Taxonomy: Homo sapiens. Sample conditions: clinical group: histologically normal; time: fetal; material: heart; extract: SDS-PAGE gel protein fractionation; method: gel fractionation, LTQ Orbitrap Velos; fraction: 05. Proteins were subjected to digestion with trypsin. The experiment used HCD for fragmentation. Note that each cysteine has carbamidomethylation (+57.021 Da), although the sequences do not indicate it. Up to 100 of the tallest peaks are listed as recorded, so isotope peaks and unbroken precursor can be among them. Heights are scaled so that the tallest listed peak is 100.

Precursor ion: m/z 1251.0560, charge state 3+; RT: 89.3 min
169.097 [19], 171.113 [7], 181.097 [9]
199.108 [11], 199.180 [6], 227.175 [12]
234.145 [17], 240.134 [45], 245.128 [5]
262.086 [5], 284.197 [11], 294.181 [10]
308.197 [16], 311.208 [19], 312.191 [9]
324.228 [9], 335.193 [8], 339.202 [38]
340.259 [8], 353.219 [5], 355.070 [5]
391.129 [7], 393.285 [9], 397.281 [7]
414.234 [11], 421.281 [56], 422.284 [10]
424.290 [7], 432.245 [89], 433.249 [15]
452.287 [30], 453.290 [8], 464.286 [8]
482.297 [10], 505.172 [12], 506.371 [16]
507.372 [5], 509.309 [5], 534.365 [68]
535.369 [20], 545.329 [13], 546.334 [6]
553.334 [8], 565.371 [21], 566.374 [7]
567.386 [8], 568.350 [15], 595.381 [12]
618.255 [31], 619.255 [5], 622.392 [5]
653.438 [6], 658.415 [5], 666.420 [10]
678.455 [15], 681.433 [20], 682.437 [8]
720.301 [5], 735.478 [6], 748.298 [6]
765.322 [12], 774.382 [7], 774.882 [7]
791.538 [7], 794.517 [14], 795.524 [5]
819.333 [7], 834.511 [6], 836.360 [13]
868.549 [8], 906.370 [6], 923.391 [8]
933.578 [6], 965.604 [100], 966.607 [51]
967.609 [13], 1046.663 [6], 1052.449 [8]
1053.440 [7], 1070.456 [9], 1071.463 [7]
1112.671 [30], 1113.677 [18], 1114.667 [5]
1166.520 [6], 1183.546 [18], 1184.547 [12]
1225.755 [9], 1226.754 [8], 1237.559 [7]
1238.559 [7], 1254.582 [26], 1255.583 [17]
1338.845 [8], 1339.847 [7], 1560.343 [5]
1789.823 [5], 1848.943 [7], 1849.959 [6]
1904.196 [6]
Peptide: M(ox)NENLFASFIAPTILGLPAAVLIILFPPLLIPTSK (98%)
Chemical formula: C181H292N38O45S | Calculated mass: 3750.1450 Da | Precursor mass error: +0.3 ppm | Matched intensity: 81% | Bonds covered: 21 of 34 | Source protein: ATP synthase F(0) complex subunit a (MT-ATP6, P00846) | Location: 1-35 | Species: Homo sapiens | Observed mass: 3750.146 Da | Residues the ladder does not order: M1-N2, P12-L17, P18-I23, P28-L29, S34-K35
Ion assignments:
* 234.145 = y2
* 335.193 = y3
* 432.245 = y4
* 545.329 = y5
* 658.415 = y6
* 868.549 = y8
* 965.604 = y9
* 1112.671 = y10
* 1225.755 = y11
* 1338.845 = y12
* 262.086 = b2
* 391.129 = b3
* 505.172 = b4
* 618.255 = b5
* 765.322 = b6
* 836.360 = b7
* 923.391 = b8
* 1070.456 = b9
* 1183.546 = b10
* 1254.582 = b11
* 1848.943 = b17
* 414.234 = y4-H2O
* 748.298 = b6-NH3
* 819.333 = b7-NH3
* 906.370 = b8-NH3
* 1052.449 = b9-H2O
* 1166.520 = b10-NH3
* 1237.559 = b11-NH3
* 169.097 = int AP
* 171.113 = int LG
* 181.097 = int PT-H2O
* 199.108 = int PT
* 199.180 = int IL-CO
* 227.175 = int IL
* 240.134 = int PAA
* 245.128 = int FP
* 284.197 = int ILG
* 294.181 = int PTI-H2O
* 308.197 = int PPL
* 312.191 = int PTI
* 324.228 = int PLL
* 339.202 = int GLPA
* 340.259 = int LII
* 353.219 = int LPAA
* 397.281 = int ILGL
* 421.281 = int PPLL
* 452.287 = int PAAVL
* 482.297 = int PTILG
* 534.365 = int PPLLI
* 565.371 = int PAAVLI
* 595.381 = int PTILGL
* 422.284 = int PPLL iso1
* 433.249 = y4 iso1
* 453.290 = int PAAVL iso1
* 535.369 = int PPLLI iso1
* 546.334 = y5 iso1
* 566.374 = int PAAVLI iso1
* 619.255 = b5 iso1
* 966.607 = y9 iso1
* 967.609 = y9 iso2
* 1071.463 = b9 iso1
* 1113.677 = y10 iso1
* 1184.547 = b10 iso1
* 1226.754 = y11 iso1
* 1238.559 = b11-NH3 iso1
* 1255.583 = b11 iso1
* 1339.847 = y12 iso1
* 1849.959 = b17 iso1